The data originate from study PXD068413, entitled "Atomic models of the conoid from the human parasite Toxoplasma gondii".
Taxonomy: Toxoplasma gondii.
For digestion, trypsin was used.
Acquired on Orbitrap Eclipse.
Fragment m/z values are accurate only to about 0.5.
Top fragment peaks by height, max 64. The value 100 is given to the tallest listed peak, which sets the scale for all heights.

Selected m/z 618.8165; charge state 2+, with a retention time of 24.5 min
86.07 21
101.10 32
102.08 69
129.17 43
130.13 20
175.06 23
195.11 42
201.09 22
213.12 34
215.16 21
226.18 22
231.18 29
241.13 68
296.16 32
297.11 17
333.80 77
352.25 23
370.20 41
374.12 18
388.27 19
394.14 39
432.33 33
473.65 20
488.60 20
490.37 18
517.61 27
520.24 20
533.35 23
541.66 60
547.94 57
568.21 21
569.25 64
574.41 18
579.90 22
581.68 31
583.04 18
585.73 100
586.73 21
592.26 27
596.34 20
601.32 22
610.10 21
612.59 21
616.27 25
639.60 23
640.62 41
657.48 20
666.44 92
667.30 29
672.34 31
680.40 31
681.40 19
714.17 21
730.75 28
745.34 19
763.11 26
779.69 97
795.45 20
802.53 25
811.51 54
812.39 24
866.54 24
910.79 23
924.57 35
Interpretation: ELQSVM[Oxidation]TSVAR (confidence 90%)
Chemical formula: C50H89N15O19S
Mass error: +0.4 ppm
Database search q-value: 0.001
From protein: Pumilio-family RNA binding repeat-containing protein (TGME49_260600, S8F7J5)
Organism: Toxoplasma gondii
Fragment assignments:
86.07 21 imm L/I
101.10 32 none
102.08 69 a1
129.17 43 none
130.13 20 none
175.06 23 y1
195.11 42 none
201.09 22 none
213.12 34 none
215.16 21 a2
226.18 22 none
231.18 29 none
241.13 68 none
296.16 32 none
297.11 17 none
333.80 77 none
352.25 23 none
370.20 41 none
374.12 18 none
388.27 19 none
394.14 39 none
432.33 33 y4
473.65 20 none
488.60 20 none
490.37 18 none
517.61 27 none
520.24 20 none
533.35 23 y5
541.66 60 none
547.94 57 none
568.21 21 none
569.25 64 none
574.41 18 none
579.90 22 none
581.68 31 none
583.04 18 none
585.73 100 none
586.73 21 none
592.26 27 none
596.34 20 none
601.32 22 none
610.10 21 parent-H2O++
612.59 21 none
616.27 25 none
639.60 23 none
640.62 41 none
657.48 20 none
666.44 92 none
667.30 29 none
672.34 31 none
680.40 31 y6
681.40 19 none
714.17 21 none
730.75 28 none
745.34 19 none
763.11 26 none
779.69 97 y7
795.45 20 none
802.53 25 none
811.51 54 none
812.39 24 none
866.54 24 y8
910.79 23 none
924.57 35 none